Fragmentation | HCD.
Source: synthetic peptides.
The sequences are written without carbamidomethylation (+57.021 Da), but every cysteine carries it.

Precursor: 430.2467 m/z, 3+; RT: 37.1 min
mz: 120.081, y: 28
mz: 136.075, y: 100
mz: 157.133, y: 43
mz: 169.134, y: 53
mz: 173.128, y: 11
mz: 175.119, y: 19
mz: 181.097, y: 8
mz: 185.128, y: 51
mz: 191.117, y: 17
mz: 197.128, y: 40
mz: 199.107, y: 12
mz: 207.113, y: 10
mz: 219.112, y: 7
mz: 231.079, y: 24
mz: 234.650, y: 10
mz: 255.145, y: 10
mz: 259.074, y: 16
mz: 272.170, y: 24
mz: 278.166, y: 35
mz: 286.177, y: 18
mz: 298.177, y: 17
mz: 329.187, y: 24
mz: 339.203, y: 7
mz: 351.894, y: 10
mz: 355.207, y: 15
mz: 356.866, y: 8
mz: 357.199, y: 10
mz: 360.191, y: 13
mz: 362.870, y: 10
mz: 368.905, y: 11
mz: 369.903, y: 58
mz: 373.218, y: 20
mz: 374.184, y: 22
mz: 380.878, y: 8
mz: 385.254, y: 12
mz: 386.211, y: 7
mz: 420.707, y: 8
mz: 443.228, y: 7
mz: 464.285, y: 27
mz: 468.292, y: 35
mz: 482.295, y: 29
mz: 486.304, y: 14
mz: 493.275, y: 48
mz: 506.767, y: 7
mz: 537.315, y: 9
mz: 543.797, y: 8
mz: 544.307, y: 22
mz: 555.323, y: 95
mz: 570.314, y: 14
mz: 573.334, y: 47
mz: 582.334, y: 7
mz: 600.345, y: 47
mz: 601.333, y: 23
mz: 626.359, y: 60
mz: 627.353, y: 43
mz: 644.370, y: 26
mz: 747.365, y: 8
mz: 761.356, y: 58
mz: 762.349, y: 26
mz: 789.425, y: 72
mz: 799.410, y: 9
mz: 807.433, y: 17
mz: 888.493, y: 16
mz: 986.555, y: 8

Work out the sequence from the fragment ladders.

For precursor m/z 430.2467 and charge 3+: neutral mass 1287.718 Da.

y ladder, starting at 19.018 for water plus a proton, read from the C-terminus:
y1 175.119: +156.101 = R
y2 272.170: +97.051 = P
y3 373.218: +101.048 = T
y4 486.304: +113.086 = L/I
y5 573.334: +87.030 = S
y6 644.370: +71.036 = A
y7 807.433: +163.063 = Y
Delta mass, final y ion to intact peptide (MH+): 481.29 = a gap, left open

Stepping through the b ions from the N-terminus, beginning from a proton (1.007):
b2 185.128: +184.121 = possibly A + L/I
b3 286.177: +101.049 = T
b5 482.295: +196.118 = possibly P + V

That gives {184.121}T{196.118}YASLTPR; these steps do not settle the rest. Any L could be I.

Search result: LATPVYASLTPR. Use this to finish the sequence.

184.121 = LA (calculated 184.121)
196.118 = PV (calculated 196.121)
Whole peptide: calculated 1287.719 Da, measured 1287.718.

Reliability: almost certain, 99%
Peak annotations: 136.08 immonium Y, 555.32 y5-H2O, 789.43 y7-H2O, 626.36 y6-H2O, 169.13 int PV-CO, 185.13 b2, 493.28 y9-H2O++, 573.33 y5, 157.13 a2, 627.35 b6-H2O, 197.13 int PV, 468.29 y4-H2O, 278.17 y5-H2O++, 482.30 b5, 464.29 b5-H2O, 644.37 y6, 272.17 y2, 373.22 y3, 175.12 y1, 286.18 b3, 807.43 y7, 298.18 int TPV, 888.49 y8-H2O, 355.21 y3-H2O, 486.30 y4, 360.19 int PVY, 199.11 int TP, 255.15 y2-NH3, 234.65 y4-H2O++, 181.10 int TP-H2O, 543.80 y10-H2O++